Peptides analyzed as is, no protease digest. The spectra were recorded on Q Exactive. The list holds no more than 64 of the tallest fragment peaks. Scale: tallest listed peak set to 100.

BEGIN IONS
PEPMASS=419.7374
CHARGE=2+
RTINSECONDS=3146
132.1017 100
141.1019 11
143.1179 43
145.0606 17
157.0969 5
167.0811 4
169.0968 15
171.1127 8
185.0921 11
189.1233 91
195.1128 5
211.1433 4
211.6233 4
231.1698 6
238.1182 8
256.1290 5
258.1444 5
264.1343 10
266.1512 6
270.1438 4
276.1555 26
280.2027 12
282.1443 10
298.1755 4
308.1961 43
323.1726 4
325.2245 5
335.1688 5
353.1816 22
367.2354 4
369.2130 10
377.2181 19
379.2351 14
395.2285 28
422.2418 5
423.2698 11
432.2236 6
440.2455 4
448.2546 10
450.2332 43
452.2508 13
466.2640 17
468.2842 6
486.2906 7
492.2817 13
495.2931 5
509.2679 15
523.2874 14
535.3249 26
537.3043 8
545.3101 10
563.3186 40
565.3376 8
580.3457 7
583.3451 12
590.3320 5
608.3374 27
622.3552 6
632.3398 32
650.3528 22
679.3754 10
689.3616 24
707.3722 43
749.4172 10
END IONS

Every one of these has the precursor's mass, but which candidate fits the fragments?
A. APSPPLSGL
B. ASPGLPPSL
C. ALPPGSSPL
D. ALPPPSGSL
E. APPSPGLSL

Candidate A: APSPPLSGL. b and y ion matches: 12 for A, 5 for B, 4 for C, 5 for D and 7 for E.

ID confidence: 0.99
Matched peaks:
132.1017 → y1
141.1019 → a2
145.0606 → internal SG
157.0969 → internal PS-CO
167.0811 → internal PS-H2O
169.0968 → b2
171.1127 → y2-H2O
185.0921 → internal PS
189.1233 → y2
195.1128 → internal PP
211.1433 → internal PL
238.1182 → b3-H2O
256.1290 → b3
258.1444 → y3-H2O
264.1343 → internal PSP-H2O
276.1555 → y3
282.1443 → internal PSP
298.1755 → internal PLS
308.1961 → internal PPL
335.1688 → b4-H2O
353.1816 → b4
395.2285 → internal SPPL
422.2418 → a5
432.2236 → b5-H2O
450.2332 → b5
452.2508 → internal PPLSG
468.2842 → y5-H2O
486.2906 → y5
492.2817 → internal PSPPL
535.3249 → a6
545.3101 → b6-H2O
563.3186 → b6
565.3376 → y6-H2O
583.3451 → y6
622.3552 → a7
632.3398 → b7-H2O
650.3528 → b7
679.3754 → a8
689.3616 → b8-H2O
707.3722 → b8
749.4172 → y8-H2O